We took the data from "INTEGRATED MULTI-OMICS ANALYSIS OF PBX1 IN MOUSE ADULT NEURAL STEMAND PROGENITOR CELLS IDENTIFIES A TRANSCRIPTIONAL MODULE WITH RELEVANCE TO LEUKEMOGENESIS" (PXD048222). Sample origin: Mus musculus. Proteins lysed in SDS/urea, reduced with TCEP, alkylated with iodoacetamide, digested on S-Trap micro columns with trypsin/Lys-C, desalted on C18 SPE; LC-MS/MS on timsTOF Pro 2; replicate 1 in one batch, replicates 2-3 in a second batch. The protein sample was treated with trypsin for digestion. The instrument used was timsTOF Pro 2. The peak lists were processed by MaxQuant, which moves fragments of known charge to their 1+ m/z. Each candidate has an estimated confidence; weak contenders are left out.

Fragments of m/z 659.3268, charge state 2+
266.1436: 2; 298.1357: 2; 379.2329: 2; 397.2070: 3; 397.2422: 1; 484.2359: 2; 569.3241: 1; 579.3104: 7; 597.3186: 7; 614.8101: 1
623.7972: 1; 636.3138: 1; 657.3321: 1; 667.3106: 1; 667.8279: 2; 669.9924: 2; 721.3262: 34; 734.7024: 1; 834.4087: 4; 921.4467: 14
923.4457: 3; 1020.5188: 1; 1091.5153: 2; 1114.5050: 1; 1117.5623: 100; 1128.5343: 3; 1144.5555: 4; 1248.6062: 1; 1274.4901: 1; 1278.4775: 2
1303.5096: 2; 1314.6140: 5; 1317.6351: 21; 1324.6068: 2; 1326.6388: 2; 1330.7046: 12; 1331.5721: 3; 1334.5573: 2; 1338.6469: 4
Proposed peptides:
1. AEPVSLPC[Carbamidomethyl]TSTR	high
Mods: carbamidomethylation on C8
Molecular formula: C54H92N16O20S
Theoretical neutral mass: 1316.6395 Da
Intensity explained: 76%
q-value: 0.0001
Observed mass: 1316.639 Da
Stretches of unproven order: P7-R12
Assigned peaks:
266.1436: 2 n/a; 298.1357: 2 b(3); 379.2329: 2 n/a; 397.2070: 3 b(4); 397.2422: 1 internal PVSL; 484.2359: 2 b(5); 569.3241: 1 a(6); 579.3104: 7 b(6)-H2O; 597.3186: 7 b(6); 614.8101: 1 y(11)-H2O++
623.7972: 1 y(11)++; 636.3138: 1 n/a; 657.3321: 1 n/a; 667.3106: 1 n/a; 667.8279: 2 n/a; 669.9924: 2 n/a; 721.3262: 34 y(6); 734.7024: 1 n/a; 834.4087: 4 y(7); 921.4467: 14 y(8)
923.4457: 3 n/a; 1020.5188: 1 y(9); 1091.5153: 2 n/a; 1114.5050: 1 n/a; 1117.5623: 100 y(10); 1128.5343: 3 n/a; 1144.5555: 4 n/a; 1248.6062: 1 n/a; 1274.4901: 1 n/a; 1278.4775: 2 n/a
1303.5096: 2 n/a; 1314.6140: 5 n/a; 1317.6351: 21 parent; 1324.6068: 2 n/a; 1326.6388: 2 n/a; 1330.7046: 12 n/a; 1331.5721: 3 n/a; 1334.5573: 2 n/a; 1338.6469: 4 n/a